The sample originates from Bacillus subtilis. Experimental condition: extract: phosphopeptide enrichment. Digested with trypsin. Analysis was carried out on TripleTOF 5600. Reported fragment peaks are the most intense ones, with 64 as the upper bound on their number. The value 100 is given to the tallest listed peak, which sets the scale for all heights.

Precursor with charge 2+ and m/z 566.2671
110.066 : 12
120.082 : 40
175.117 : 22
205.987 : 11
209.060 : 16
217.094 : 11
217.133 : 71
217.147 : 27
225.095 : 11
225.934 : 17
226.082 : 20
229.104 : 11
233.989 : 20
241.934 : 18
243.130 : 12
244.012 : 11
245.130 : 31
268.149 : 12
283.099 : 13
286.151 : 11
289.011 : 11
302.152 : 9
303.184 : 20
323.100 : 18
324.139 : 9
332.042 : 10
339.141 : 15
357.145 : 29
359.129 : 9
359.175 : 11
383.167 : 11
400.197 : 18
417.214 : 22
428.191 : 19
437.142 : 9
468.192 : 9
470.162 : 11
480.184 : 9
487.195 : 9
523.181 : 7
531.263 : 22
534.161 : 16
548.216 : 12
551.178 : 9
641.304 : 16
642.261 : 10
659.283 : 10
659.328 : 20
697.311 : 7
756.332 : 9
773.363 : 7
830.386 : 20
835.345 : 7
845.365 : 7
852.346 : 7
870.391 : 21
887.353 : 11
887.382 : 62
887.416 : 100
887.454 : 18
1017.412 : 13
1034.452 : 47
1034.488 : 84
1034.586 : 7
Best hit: PFGGNQNNQR - very strong
Calculated mass: 1130.5217 Da
Share of listed intensity explained: 45%
Protein: Single-stranded DNA-binding protein A (ssbA, P37455)
Protein's organism: Bacillus subtilis
Observed mass: 1130.520 Da
Specificity: one end was not made by the enzyme
Labelled peaks:
110.066 : 12 unassigned
120.082 : 40 immonium F
175.117 : 22 y1
205.987 : 11 unassigned
209.060 : 16 unassigned
217.094 : 11 unassigned
217.133 : 71 a2
217.147 : 27 unassigned
225.095 : 11 unassigned
225.934 : 17 unassigned
226.082 : 20 unassigned
229.104 : 11 unassigned
233.989 : 20 unassigned
241.934 : 18 unassigned
243.130 : 12 unassigned
244.012 : 11 unassigned
245.130 : 31 b2
268.149 : 12 unassigned
283.099 : 13 unassigned
286.151 : 11 y2-NH3
289.011 : 11 unassigned
302.152 : 9 b3
303.184 : 20 y2
323.100 : 18 unassigned
324.139 : 9 unassigned
332.042 : 10 unassigned
339.141 : 15 unassigned
357.145 : 29 unassigned
359.129 : 9 unassigned
359.175 : 11 b4
383.167 : 11 unassigned
400.197 : 18 y3-NH3
417.214 : 22 y3
428.191 : 19 unassigned
437.142 : 9 unassigned
468.192 : 9 unassigned
470.162 : 11 unassigned
480.184 : 9 unassigned
487.195 : 9 unassigned
523.181 : 7 unassigned
531.263 : 22 y4
534.161 : 16 unassigned
548.216 : 12 unassigned
551.178 : 9 unassigned
641.304 : 16 unassigned
642.261 : 10 unassigned
659.283 : 10 unassigned
659.328 : 20 y5
697.311 : 7 b7-H2O
756.332 : 9 y6-NH3
773.363 : 7 y6
830.386 : 20 y7
835.345 : 7 unassigned
845.365 : 7 unassigned
852.346 : 7 unassigned
870.391 : 21 y8-NH3
887.353 : 11 unassigned
887.382 : 62 unassigned
887.416 : 100 y8
887.454 : 18 unassigned
1017.412 : 13 unassigned
1034.452 : 47 unassigned
1034.488 : 84 y9
1034.586 : 7 unassigned